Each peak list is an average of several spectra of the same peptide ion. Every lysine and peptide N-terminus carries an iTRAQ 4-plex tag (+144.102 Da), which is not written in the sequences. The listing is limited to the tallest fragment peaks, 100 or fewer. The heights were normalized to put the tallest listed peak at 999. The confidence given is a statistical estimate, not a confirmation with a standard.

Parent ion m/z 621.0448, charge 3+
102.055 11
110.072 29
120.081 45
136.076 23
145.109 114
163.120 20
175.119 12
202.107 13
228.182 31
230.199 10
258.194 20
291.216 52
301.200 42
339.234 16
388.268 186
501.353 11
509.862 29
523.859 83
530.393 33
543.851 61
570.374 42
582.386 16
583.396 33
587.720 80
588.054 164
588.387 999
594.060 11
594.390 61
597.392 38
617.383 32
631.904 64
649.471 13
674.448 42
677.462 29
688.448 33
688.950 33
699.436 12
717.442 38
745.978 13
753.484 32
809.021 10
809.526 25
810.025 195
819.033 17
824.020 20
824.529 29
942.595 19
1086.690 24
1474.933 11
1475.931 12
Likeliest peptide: IKFPKFS(ph)LPK [99%]
Monoisotopic mass: 1860.1125 Da
Explained intensity: 67%
Residues the ladder does not order: P4-K5
Assignments:
120.08  F immonium
145.11  intact tag
230.20  a1
258.19  b1
291.22  y1
339.23  b3^2
388.27  y2
501.35  y3
523.86  b5^2
530.39  b2
543.85  y7-98^2
570.37  y4-98
588.39  precursor-98^3
597.39  b6^2
617.38  y8-98^2
631.90  b7-98^2
649.47  a3
677.46  b3
688.45  b8-98^2
688.95  b8-98^2 iso1
717.44  y5-98
753.48  y9-98^2
1086.69  y7-98

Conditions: Sample source (organism): Mus musculus. The fragments were produced by HCD.